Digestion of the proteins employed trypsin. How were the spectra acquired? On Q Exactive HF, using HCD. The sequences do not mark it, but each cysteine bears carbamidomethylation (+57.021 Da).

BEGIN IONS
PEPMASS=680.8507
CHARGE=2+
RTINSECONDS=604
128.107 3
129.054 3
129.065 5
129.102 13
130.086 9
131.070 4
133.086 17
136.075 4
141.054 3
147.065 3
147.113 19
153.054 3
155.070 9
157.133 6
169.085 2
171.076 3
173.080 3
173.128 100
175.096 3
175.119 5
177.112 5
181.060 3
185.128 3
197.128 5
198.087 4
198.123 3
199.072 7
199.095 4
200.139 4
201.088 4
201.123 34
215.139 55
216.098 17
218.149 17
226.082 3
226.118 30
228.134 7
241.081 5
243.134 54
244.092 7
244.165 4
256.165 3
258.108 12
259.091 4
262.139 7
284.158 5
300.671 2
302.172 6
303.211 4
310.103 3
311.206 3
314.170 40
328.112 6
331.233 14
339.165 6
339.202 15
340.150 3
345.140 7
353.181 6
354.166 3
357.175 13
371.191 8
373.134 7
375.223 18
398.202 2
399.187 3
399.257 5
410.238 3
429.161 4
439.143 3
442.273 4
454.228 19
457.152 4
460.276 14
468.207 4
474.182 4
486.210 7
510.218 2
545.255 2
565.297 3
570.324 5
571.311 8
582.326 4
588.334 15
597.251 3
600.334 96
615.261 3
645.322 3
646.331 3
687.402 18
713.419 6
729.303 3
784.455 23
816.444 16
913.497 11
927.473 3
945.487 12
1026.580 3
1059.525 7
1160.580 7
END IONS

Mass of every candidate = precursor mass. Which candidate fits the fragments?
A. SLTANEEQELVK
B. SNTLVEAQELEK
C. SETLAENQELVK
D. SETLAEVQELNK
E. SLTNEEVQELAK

SLTNEEVQELAK, choice E. Matched b and y fragment ions: 5 for A, 3 for B, 1 for C, 1 for D and 13 for E.

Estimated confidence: 0.99
Matched peaks: 129.102 (y1-H2O), 130.086 (y1-NH3), 147.113 (y1), 173.128 (a2), 200.139 (y2-H2O), 201.123 (b2), 218.149 (y2), 284.158 (b3-H2O), 302.172 (b3), 314.170 (internal-ELA), 331.233 (y3), 339.165 (internal-EVQ-H2O), 345.140 (internal-TNE), 353.181 (internal-QEL-H2O), 357.175 (internal-EVQ), 371.191 (internal-QEL), 373.134 (internal-NEE), 398.202 (b4-H2O), 399.187 (b4-NH3), 460.276 (y4), 474.182 (internal-TNEE), 545.255 (b5), 570.324 (y5-H2O), 571.311 (y5-NH3), 588.334 (y5), 687.402 (y6), 816.444 (y7), 927.473 (y8-H2O), 945.487 (y8), 1059.525 (y9), 1160.580 (y10)